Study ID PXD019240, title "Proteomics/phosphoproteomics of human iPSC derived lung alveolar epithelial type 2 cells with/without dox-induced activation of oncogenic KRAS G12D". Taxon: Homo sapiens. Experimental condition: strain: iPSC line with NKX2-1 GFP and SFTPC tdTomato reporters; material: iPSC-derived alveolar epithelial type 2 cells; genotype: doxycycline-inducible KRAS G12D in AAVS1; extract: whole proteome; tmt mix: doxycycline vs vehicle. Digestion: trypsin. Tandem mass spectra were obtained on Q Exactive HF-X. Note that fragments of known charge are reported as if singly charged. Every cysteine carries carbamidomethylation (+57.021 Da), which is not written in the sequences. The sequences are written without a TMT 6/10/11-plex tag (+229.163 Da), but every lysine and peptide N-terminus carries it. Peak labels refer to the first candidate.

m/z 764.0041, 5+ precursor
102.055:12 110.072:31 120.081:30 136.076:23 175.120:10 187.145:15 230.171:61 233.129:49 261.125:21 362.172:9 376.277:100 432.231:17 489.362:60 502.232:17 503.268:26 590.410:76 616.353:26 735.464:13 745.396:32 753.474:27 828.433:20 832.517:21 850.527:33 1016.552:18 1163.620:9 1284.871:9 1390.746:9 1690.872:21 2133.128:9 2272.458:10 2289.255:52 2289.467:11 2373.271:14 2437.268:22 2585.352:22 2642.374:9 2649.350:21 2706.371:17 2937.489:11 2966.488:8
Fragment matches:
y_1 +K: 376.28
y_2 +L: 489.36
y_3 +T: 590.41
y_4 +Y: 753.47
y_5 +P: 850.53
b_2 +SD: 432.23
b_3 +A: 503.27
b_4 +L: 616.35
b_5 +E: 745.40
b_8 +TLG: 1016.55
b_9 +F: 1163.62
b_11 +LN: 1390.75
b_13 +HY: 1690.87
b_17: 2437.27
b_19 +PN(+0.98): 2649.35
b_20 +G: 2706.37
b_22 +PY: 2966.49
y_4-H2O: 735.46
y_5-H2O: 832.52
b_6-H2O: 828.43
b_17-CH4SO: 2373.27
b_19-CH4SO: 2585.35
b_20-CH4SO: 2642.37
PY-CO internal: 233.13
PY internal: 261.13
PYT internal: 362.17
E immonium: 102.06
H immonium: 110.07
F immonium: 120.08
Y immonium: 136.08
whole tag: 230.17
Match: SDALETLGFLNHYQM(+15.99)KNPN(+0.98)GPYPYTLK - 85% / other - 15%
Molecular formula: C166[13C]12H270N37[15N]3O50S; Precursor mass error: -0.2 ppm; Explained intensity: 86%; Backbone bonds with an ion: 16 of 26; Protein: Heterogeneous nuclear ribonucleoprotein L (HNRNPL, P14866); Protein's organism: Homo sapiens; Observed mass: 3814.984 Da; Stretches of unproven order: S1-D2, T6-G8, L10-N11, H12-Y13, Q14-N17, P18-N19, P21-Y22